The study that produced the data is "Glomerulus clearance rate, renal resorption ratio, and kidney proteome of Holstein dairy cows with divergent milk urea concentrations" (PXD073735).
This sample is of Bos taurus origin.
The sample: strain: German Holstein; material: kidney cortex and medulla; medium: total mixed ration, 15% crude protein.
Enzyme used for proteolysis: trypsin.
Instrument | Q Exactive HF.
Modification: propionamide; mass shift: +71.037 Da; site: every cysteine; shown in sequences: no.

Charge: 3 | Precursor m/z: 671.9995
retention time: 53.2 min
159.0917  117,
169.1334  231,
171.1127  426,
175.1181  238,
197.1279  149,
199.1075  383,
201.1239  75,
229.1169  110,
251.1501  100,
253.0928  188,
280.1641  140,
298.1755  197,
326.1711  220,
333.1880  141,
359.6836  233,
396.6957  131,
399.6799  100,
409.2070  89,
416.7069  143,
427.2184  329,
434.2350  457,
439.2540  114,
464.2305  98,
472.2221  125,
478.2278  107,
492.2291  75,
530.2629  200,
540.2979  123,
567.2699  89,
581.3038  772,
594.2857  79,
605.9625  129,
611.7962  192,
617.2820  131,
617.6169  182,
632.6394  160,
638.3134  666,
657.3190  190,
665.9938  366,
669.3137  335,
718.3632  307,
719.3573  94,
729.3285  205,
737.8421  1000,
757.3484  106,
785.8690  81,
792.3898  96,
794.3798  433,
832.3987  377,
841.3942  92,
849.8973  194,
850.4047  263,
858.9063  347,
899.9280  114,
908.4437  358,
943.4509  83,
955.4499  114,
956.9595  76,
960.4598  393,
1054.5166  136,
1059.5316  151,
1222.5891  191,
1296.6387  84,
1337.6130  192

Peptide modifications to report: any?
No, nothing to report.

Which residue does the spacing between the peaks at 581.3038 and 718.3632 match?
With a residue mass of 137.0589, histidine (H) matches the gap of 137.0594.

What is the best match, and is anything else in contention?
TPVELHDYVQNHFTSAR (0.99)

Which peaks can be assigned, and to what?
169.1334 internal-PV-CO, 171.1127 a2, 175.1181 y1, 197.1279 internal-PV, 199.1075 b2, 201.1239 internal-VE-CO, 229.1169 internal-VE, 251.1501 internal-LH, 253.0928 internal-HD, 280.1641 b3-H2O, 298.1755 b3, 326.1711 internal-PVE, 333.1880 y3, 359.6836 y6++, 396.6957 b7++, 409.2070 b4-H2O, 416.7069 y7++, 427.2184 b4, 434.2350 y4, 439.2540 internal-PVEL, 472.2221 y8-NH3++, 478.2278 b8++, 530.2629 y9++, 540.2979 b5, 581.3038 y5, 605.9625 y15+++, 611.7962 y10++, 638.3134 y16+++, 665.9938 prec-H2O+++, 669.3137 y11++, 718.3632 y6, 729.3285 y12-NH3++, 737.8421 y12++, 785.8690 y13-NH3++, 792.3898 b7, 794.3798 y13++, 832.3987 y7, 841.3942 b14++, 849.8973 y14-H2O++, 850.4047 y14-NH3++, 858.9063 y14++, 899.9280 y15-NH3++, 908.4437 y15++, 943.4509 y8-NH3, 955.4499 b8, 956.9595 y16++, 960.4598 y8, 1054.5166 b9, 1059.5316 y9, 1222.5891 y10, 1296.6387 b11, 1337.6130 y11